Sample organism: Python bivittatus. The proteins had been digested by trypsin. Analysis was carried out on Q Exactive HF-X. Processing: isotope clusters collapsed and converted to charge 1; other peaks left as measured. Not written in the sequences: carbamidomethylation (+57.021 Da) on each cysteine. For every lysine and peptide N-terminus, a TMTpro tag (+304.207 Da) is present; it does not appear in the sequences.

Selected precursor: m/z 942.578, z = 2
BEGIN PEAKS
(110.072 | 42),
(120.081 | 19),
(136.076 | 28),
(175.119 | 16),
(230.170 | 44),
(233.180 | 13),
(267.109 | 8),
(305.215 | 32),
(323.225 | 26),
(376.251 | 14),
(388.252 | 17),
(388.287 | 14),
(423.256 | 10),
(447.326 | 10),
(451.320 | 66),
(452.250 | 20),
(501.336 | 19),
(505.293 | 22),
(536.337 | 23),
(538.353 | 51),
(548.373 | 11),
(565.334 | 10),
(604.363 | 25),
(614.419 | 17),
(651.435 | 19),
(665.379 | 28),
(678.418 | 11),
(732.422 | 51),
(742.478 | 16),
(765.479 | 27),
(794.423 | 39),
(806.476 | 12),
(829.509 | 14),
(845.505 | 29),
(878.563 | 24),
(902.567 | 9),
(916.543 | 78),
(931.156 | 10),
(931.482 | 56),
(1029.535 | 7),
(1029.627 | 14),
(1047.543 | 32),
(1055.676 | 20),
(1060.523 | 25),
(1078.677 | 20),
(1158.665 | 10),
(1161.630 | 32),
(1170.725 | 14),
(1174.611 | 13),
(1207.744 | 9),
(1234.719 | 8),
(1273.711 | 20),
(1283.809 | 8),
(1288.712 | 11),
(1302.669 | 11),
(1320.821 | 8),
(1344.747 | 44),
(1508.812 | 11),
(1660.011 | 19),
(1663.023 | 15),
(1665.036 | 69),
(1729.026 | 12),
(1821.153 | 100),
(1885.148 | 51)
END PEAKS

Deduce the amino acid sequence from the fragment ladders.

In neutral form, the 2+ precursor at m/z 942.578 has a mass of 1883.141 Da.

y series, reading in from the C-terminus, initial value water plus a proton (19.018):
y1 451.320: +432.302 = K(+304.21)
y2 538.353: +87.033 = S
y3 651.435: +113.082 = L/I
y4 765.479: +114.044 = N
y5 878.563: +113.084 = L/I
y7 1078.677: +200.114 = possibly L/I + S, or T + V
Delta (MH+ - last y): 805.47 = residues left unassigned

Series: b; read from: N-terminus; start: a proton (1.007):
b1 452.250: +451.243 = M(+15.99) with the terminal +304.21
b2 565.334: +113.084 = L/I
b3 678.418: +113.084 = L/I
b4 806.476: +128.058 = Q

Reading, N- to C-terminus: M[Oxidation]LLQ(200.114 Da)LNLSK (unresolved stretches are given as masses). Each L may be isoleucine.

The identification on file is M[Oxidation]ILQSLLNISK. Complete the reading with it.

- SL: calculated 200.116, observed 200.114
The peptide's calculated mass is 1883.141 Da.

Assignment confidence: firm, 99%
Fragment ions: 451.320: y1+, 538.353: y2+, 651.435: y3+, 765.479: y4+, 878.563: y5+, 1078.677: y7+, 452.250: b1+, 565.334: b2+, 678.418: b3+, 806.476: b4+, 501.336: b2-CH4SO+, 614.419: b3-CH4SO+, 742.478: b4-CH4SO+, 829.509: b5-CH4SO+, 1055.676: b7-CH4SO+, 305.215: tag ion